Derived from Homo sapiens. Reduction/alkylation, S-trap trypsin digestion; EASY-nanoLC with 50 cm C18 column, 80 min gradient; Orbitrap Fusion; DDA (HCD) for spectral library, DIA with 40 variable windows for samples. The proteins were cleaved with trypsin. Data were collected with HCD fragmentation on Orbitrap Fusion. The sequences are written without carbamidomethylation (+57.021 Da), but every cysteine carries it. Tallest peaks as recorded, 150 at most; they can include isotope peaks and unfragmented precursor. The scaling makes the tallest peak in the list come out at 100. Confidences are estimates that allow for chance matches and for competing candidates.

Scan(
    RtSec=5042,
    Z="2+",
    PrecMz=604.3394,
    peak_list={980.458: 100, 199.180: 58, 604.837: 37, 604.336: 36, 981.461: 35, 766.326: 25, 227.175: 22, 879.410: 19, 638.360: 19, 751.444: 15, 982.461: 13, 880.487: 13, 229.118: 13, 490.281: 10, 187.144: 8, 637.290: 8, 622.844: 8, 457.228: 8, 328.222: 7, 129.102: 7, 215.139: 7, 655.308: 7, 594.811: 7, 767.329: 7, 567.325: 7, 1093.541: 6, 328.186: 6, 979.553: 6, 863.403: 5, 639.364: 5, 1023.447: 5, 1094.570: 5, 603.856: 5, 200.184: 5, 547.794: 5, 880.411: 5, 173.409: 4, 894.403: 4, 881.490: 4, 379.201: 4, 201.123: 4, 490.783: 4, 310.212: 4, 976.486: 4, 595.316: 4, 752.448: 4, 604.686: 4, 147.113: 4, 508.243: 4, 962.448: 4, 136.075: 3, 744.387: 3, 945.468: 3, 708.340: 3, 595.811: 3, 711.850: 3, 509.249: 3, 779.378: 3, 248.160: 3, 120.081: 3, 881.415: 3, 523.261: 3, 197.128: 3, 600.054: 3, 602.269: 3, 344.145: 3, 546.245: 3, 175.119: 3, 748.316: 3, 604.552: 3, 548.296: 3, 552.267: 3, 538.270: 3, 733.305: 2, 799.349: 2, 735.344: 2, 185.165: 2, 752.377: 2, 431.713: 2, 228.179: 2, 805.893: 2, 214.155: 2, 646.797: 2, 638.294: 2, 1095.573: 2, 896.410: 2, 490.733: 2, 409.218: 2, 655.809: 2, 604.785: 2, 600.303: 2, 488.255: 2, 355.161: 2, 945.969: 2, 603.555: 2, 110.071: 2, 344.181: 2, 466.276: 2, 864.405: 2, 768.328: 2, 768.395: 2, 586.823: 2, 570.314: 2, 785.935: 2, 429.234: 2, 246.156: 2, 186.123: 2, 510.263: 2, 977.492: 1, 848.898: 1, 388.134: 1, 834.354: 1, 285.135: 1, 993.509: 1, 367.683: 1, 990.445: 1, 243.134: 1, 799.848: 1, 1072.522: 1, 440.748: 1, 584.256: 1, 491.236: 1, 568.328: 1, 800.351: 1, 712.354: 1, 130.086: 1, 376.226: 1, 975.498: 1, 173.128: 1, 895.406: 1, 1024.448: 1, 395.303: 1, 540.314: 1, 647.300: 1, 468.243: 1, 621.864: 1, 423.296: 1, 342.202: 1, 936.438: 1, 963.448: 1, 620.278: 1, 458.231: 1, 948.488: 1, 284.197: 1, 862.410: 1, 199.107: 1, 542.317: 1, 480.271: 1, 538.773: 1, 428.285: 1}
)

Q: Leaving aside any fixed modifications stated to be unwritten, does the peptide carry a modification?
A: No, none.

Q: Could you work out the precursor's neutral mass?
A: From (m/z − 1.00728) × 2 we get 1206.664 Da.

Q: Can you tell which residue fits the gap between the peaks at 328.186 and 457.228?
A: Gap: 129.042 | Match: glutamate (E) | Residue mass: 129.043

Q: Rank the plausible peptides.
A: {"LDVEIATYRK": "99%"}

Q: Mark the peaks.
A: y(1)-H2O at 129.102 | y(1)-NH3 at 130.086 | imm(Y) at 136.075 | y(1) at 147.113 | a(2) at 201.123 | b(2) at 229.118 | b(3) at 328.186 | internal VEI at 342.202 | internal DVE at 344.145 | y(6)++ at 376.226 | a(4) at 429.234 | y(7)++ at 440.748 | b(4) at 457.228 | b(4) iso1 at 458.231 | y(3) at 466.276 | y(8)++ at 490.281 | y(8)++ iso1 at 490.783 | a(5) at 542.317 | y(9)++ at 547.794 | y(9)++ iso1 at 548.296 | y(4) at 567.325 | y(4) iso1 at 568.328 | b(5) at 570.314 | prec++ at 604.336 | y(5) at 638.360 | y(5) iso1 at 639.364 | y(6) at 751.444 | y(6) iso1 at 752.448 | y(7) at 880.487 | y(7) iso1 at 881.490 | y(8) at 979.553